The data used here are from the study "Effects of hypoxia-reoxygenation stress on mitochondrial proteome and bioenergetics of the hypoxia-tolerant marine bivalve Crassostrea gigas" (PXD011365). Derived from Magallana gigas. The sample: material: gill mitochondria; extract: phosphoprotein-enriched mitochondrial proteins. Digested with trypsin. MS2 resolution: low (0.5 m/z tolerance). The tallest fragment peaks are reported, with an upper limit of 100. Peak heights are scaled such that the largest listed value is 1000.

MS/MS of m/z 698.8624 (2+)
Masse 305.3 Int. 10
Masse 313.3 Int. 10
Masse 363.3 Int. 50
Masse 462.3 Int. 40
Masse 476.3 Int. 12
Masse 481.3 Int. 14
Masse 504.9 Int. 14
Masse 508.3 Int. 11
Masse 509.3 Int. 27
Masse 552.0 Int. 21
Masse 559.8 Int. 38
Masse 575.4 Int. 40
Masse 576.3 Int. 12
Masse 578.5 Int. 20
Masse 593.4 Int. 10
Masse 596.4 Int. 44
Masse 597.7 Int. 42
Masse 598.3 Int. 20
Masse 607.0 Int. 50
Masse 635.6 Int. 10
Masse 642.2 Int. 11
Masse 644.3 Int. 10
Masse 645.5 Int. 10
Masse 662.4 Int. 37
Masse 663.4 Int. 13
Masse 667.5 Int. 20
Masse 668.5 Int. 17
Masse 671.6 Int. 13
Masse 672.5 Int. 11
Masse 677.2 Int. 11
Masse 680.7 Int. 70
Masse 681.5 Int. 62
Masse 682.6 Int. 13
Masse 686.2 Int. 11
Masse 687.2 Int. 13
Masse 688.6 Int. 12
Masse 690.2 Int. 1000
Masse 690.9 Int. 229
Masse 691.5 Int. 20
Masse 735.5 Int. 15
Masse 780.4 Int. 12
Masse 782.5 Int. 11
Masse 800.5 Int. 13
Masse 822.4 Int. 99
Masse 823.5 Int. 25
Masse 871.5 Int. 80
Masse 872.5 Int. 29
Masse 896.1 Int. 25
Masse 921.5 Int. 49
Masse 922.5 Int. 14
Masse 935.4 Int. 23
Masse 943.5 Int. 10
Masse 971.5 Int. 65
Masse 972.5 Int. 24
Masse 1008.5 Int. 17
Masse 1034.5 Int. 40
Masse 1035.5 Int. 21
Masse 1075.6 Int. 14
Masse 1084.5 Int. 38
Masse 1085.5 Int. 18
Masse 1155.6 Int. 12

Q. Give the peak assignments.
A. 363.3 -> y3+ | 462.3 -> y4+ | 662.4 -> y6+ | 921.5 -> y8+ | 1084.5 -> y9+ | 607.0 -> y10++ | 935.4 -> b8+ | 1034.5 -> b9+ | 822.4 -> y7+ or b7+ | 690.2 -> precursor-H2O++ | 663.4 -> y6+ M+1 | 922.5 -> y8+ M+1 | 1035.5 -> b9+ M+1 | 1085.5 -> y9+ M+1

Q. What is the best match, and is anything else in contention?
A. IAQYVC(+57.02)SLVSTR - 90%

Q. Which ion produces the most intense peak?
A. That's precursor-H2O++ at m/z 690.2, in other words the whole peptide after loss of water.